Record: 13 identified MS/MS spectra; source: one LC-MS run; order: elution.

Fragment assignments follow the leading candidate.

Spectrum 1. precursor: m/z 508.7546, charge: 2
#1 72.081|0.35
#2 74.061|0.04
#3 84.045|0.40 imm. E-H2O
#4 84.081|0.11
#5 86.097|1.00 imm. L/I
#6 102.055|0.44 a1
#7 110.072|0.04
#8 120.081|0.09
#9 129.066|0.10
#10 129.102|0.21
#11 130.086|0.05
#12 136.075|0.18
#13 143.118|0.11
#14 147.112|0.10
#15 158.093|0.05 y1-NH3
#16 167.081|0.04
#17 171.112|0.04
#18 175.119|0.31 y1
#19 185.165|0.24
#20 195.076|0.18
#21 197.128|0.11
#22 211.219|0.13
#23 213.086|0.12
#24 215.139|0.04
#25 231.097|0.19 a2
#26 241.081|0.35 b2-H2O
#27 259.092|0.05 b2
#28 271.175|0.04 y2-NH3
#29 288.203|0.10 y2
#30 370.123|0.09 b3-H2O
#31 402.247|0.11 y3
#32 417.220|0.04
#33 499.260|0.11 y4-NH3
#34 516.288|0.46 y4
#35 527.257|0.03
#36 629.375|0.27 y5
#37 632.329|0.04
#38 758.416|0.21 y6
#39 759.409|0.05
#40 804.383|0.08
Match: EEELNNLR (prob. 0.99)
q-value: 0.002
Order not shown by the fragments: none

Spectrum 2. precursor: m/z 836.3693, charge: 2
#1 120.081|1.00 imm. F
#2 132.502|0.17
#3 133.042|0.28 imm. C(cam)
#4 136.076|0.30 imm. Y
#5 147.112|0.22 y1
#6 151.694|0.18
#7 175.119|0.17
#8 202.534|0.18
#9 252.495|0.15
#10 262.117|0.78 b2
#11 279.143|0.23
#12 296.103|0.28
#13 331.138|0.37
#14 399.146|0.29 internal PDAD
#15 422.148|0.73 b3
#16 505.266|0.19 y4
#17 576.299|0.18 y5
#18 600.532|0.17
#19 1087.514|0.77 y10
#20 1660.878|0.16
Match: FNC[Carbamidomethyl]YPDADLATEQK (prob. 0.90)
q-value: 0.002
Order not shown by the fragments: F1-N2, P5-L9, T11-Q13

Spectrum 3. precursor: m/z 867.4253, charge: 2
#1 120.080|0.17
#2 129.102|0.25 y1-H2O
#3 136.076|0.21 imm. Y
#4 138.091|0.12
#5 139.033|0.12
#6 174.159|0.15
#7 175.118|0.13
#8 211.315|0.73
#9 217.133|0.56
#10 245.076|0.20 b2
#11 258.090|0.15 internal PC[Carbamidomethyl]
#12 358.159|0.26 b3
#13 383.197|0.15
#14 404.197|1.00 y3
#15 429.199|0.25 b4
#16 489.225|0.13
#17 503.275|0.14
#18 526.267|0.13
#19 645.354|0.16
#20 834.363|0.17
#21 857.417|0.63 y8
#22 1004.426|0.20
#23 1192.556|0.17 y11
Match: EDLAIAYTPGVAEPC[Carbamidomethyl]K (prob. 0.90)
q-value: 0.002
Order not shown by the fragments: E1-D2, A6-T8, P9-E13, P14-K16

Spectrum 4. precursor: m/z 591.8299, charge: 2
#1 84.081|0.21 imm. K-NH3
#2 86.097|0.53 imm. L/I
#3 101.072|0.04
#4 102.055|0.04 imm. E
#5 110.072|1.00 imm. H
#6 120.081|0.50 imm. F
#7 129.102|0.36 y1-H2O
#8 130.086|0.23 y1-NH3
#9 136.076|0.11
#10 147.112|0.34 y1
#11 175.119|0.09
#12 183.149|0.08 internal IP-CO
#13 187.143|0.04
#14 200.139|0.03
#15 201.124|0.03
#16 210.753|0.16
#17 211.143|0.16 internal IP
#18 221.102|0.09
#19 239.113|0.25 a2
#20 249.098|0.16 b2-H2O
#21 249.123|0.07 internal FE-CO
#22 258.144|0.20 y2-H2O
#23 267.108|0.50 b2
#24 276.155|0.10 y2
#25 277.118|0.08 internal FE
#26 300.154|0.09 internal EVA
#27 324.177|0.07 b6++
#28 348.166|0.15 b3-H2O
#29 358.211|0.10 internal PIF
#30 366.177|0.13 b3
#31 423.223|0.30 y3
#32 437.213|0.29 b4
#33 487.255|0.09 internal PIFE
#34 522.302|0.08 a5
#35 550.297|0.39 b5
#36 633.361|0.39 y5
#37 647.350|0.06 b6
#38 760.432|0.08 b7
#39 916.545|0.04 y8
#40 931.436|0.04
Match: HEVAIPIFEK (prob. 0.99)
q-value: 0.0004
Order not shown by the fragments: H1-E2

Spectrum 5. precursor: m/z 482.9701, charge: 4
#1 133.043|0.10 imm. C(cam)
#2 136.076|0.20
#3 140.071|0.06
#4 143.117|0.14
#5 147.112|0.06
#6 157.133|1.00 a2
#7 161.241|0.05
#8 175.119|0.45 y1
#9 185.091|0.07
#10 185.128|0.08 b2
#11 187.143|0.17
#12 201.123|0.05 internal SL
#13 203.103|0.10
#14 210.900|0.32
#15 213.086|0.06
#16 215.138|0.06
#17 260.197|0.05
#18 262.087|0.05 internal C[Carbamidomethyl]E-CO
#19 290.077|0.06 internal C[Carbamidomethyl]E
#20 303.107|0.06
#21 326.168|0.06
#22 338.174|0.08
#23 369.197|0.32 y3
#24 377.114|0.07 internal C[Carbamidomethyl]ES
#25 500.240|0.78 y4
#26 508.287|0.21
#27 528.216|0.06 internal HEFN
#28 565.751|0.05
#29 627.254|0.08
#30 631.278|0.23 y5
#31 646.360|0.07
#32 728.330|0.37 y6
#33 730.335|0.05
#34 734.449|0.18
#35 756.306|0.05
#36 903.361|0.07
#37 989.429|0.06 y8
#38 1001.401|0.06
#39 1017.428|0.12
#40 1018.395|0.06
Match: AIC[Carbamidomethyl]ESLHEFNPMMGHR (prob. 0.90)
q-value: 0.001
Order not shown by the fragments: A1-I2, C3-E8, F9-N10, G14-H15

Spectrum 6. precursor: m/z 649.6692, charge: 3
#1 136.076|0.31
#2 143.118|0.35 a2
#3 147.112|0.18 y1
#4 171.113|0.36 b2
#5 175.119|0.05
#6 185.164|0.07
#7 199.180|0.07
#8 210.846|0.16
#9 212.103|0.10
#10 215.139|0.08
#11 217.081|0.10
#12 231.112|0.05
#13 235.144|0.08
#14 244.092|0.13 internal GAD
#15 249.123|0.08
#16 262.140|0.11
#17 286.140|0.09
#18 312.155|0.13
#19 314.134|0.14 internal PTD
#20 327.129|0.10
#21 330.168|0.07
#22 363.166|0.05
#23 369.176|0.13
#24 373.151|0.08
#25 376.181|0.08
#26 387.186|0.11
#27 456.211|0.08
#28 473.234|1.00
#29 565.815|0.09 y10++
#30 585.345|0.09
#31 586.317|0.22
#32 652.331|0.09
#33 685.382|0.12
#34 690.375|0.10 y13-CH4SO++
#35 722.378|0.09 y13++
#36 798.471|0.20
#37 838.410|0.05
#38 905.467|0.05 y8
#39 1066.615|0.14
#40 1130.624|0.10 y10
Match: IGADFPTDPKEQLM[Oxidation]GAIK (prob. 0.90)
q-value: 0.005
Order not shown by the fragments: I1-G2, A3-F5, P6-D8, P9-K10, E11-I17

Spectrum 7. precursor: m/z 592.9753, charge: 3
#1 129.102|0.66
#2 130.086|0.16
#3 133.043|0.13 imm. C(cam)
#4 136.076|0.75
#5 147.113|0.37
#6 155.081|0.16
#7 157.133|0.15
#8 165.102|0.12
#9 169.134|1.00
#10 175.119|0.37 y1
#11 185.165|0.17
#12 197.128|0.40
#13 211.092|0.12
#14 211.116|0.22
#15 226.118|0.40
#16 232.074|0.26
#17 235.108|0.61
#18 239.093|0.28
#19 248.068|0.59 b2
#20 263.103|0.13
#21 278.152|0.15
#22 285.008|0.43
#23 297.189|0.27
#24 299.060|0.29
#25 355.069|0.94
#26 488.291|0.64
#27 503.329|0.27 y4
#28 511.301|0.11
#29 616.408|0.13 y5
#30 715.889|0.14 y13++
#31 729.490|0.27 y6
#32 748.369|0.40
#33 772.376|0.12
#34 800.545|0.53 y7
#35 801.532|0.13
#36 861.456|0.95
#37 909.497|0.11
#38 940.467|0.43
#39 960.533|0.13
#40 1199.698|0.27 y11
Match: SC[Carbamidomethyl]VAC[Carbamidomethyl]GNDIALIKLSR (prob. 0.99)
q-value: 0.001
Order not shown by the fragments: S1-C2, A4-C5, G6-I9, K13-S15

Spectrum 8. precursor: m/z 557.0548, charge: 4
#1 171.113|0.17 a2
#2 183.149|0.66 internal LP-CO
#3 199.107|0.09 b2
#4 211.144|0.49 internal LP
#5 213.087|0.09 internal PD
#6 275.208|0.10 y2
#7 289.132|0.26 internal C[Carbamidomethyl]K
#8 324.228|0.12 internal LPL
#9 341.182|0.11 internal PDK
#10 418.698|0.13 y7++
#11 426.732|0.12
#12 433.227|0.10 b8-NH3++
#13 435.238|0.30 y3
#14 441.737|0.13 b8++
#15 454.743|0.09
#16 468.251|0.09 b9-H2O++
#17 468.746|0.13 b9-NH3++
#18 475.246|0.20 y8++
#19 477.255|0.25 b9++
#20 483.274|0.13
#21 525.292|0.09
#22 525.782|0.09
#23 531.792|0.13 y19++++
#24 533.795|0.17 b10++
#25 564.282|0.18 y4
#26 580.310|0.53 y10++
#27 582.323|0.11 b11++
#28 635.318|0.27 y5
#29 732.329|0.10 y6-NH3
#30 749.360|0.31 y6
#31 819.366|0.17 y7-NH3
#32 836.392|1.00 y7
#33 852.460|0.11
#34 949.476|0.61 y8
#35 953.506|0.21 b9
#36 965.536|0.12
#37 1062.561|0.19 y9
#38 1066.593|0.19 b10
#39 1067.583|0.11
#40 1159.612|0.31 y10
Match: TPDKLQQAALPLLSNAEC[Carbamidomethyl]KK (prob. 0.99)
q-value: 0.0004
Order not shown by the fragments: D3-A8

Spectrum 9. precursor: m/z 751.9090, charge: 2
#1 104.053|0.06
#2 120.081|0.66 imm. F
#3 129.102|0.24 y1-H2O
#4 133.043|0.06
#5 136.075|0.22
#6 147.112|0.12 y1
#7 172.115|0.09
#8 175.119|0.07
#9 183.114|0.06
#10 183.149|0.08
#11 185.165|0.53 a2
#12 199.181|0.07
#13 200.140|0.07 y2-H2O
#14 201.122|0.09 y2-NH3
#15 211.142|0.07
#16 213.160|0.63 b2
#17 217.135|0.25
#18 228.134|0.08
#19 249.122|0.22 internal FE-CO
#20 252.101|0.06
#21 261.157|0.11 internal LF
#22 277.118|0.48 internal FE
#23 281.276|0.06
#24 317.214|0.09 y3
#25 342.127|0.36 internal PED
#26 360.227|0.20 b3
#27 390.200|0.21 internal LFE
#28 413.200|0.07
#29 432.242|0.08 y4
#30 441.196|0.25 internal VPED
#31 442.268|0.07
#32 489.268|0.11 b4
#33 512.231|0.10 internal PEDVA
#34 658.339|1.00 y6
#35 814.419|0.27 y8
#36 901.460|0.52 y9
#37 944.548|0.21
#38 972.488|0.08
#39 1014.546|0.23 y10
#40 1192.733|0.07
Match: VLFEISGVPEDVAK (prob. 0.99)
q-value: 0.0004
Order not shown by the fragments: V1-L2, G7-V8, P9-E10, V12-A13

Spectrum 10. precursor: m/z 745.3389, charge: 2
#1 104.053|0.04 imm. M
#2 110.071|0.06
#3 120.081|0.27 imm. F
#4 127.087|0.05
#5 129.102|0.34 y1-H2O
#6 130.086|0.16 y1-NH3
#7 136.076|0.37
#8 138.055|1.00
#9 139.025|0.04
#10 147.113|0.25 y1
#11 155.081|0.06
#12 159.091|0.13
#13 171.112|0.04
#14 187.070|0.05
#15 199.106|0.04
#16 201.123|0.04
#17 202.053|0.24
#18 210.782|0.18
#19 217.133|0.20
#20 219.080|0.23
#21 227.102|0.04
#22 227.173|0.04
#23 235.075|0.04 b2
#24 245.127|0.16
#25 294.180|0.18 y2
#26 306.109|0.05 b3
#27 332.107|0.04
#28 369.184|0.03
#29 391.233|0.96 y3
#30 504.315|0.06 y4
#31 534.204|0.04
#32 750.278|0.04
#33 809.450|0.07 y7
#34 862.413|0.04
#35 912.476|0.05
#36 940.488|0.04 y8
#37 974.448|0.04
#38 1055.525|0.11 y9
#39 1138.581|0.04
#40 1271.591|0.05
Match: SM[Oxidation]AEDMGFTIPFK (prob. 0.98)
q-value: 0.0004
Order not shown by the fragments: S1-M2, G7-T9

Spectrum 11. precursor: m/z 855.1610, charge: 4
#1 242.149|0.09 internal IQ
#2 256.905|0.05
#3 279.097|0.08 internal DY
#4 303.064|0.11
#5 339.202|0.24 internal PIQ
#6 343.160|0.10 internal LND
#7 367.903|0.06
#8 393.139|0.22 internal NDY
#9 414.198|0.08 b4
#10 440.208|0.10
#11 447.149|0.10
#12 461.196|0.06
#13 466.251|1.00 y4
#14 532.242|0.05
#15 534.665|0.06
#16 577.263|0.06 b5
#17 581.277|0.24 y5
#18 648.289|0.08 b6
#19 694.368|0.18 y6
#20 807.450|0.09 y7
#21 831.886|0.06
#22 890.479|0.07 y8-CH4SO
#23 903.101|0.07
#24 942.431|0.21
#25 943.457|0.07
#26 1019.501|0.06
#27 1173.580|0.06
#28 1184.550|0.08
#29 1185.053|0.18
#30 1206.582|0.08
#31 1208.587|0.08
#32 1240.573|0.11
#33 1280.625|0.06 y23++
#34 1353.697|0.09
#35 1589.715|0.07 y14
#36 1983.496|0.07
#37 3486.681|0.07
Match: ALNDYAPIQSGIM[Oxidation]STIHAYTGDQM[Oxidation]ILDGPHR (prob. 0.90)
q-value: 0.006
Order not shown by the fragments: A1-D4, P7-I8, Q9-H17, A18-M24, G28-R31

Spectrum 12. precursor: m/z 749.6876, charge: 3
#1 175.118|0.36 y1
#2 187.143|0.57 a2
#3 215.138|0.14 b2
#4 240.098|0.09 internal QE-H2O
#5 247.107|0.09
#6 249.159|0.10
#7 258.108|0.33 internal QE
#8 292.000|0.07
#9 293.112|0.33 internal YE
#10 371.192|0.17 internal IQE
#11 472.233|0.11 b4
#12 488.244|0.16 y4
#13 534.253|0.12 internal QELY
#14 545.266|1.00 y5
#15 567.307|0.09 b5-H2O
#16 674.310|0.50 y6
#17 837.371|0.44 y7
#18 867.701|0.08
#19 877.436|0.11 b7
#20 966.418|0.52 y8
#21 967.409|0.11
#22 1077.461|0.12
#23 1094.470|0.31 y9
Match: TIQELYEYLQEYEGPTDR (prob. 0.99)
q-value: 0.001
Order not shown by the fragments: T1-I2, Q3-E4, L5-E7, Y8-L9, P15-D17

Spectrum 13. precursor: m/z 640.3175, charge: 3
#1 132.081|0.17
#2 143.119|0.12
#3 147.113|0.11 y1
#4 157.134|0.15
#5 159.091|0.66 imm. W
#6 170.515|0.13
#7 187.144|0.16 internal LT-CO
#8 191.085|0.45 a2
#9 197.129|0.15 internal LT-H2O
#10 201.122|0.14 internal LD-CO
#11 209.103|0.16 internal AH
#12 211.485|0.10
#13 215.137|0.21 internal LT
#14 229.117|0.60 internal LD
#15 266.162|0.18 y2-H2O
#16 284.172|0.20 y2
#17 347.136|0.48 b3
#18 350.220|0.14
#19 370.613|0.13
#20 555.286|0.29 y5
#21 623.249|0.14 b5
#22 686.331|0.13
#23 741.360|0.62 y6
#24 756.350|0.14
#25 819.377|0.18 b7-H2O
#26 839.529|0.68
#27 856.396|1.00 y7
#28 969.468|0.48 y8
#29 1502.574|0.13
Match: M[Oxidation]AQFELTLLDWAEAHK (prob. 0.99)
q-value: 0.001
Order not shown by the fragments: M1-Q3, F4-E5, L6-L8, A12-A14

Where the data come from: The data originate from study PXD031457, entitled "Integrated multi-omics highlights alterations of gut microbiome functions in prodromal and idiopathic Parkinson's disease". Multi-omics study (metagenomics, metatranscriptomics, metabolomics and metaproteomics) of fecal microbiomes from people with Parkinson's disease, people with idiopathic REM sleep behaviour disorder (a prodrome of Parkinson's disease) and healthy controls. These runs are label-free metaproteomics of stool samples, aimed at functional differences of the gut microbiome between the groups. Conditions of this sample: organism: human gut metagenome; material: feces. Peptides were produced with trypsin as the protease. Acquisition instrument: Q Exactive HF.